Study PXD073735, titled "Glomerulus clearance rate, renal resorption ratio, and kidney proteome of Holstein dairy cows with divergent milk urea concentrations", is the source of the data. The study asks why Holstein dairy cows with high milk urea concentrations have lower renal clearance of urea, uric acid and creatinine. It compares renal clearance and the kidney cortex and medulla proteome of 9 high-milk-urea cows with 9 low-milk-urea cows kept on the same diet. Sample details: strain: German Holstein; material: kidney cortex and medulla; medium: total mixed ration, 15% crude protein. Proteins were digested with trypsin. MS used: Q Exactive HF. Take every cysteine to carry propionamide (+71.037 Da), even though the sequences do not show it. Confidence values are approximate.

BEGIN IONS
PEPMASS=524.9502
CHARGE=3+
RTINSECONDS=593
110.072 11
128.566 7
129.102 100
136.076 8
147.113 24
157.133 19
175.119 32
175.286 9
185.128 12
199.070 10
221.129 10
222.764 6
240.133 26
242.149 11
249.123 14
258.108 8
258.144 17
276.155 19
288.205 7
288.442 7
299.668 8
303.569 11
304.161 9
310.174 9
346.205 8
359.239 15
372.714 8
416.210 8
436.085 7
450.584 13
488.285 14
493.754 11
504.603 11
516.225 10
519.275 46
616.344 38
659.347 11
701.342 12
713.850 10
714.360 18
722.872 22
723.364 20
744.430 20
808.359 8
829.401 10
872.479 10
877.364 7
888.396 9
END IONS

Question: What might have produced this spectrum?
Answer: KQEESVQKQEALR (99%)

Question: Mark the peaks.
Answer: 175.119 y1, 288.205 y2, 359.239 y3, 488.285 y4, 616.344 y5, 744.430 y6, 372.714 y6 2+, 872.479 y7, 722.872 y12 2+, 701.342 b6, 829.401 b7, 299.668 y5-H2O 2+, 714.360 y12-NH3 2+, 240.133 b2-NH3, 249.123 b4-H2O 2+, 519.275 p-NH3 3+, 157.133 int AL-CO, 185.128 int AL, 258.108 int QE

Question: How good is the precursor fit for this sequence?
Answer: The deviation from the calculated m/z of 524.9495 is +1.3 ppm.

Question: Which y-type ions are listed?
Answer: y1, y2, y3, y4, y5, y6, y7 and y12.

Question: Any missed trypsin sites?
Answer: Missed cleavage count: 2; located after K1 and K8.